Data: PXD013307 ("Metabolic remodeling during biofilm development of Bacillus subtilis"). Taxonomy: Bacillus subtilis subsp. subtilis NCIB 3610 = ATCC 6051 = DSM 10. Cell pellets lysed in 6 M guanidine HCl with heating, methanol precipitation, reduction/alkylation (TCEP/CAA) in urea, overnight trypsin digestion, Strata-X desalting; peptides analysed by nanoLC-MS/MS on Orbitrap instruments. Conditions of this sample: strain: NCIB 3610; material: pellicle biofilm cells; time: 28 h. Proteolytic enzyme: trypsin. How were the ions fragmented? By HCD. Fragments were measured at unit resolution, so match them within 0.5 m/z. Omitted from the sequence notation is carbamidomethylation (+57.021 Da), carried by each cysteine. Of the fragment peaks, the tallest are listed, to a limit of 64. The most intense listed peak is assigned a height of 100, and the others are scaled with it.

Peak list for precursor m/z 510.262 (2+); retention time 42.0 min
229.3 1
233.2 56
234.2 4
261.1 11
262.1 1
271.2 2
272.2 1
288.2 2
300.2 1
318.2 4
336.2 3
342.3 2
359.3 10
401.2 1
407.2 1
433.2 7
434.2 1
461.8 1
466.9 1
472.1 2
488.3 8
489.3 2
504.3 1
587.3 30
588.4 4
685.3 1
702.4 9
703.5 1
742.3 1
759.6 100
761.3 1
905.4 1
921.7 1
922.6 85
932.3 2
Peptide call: PYGDVEALR 99%
Monoisotopic mass: 1018.5084 Da
Matched intensity: 92%
Backbone bonds with an ion: 6 of 8
Protein: Ornithine aminotransferase (rocD, P38021)
Location: 175-183
Organism: Bacillus subtilis
Cleavage: one end was not made by the enzyme
Explained peaks: 359.3 = y3, 488.3 = y4, 587.3 = y5, 702.4 = y6, 759.6 = y7, 922.6 = y8, 261.1 = b2, 318.2 = b3, 433.2 = b4, 271.2 = y2-NH3, 342.3 = y3-NH3, 233.2 = a2, 434.2 = b4 13C, 489.3 = y4 13C, 588.4 = y5 13C, 703.5 = y6 13C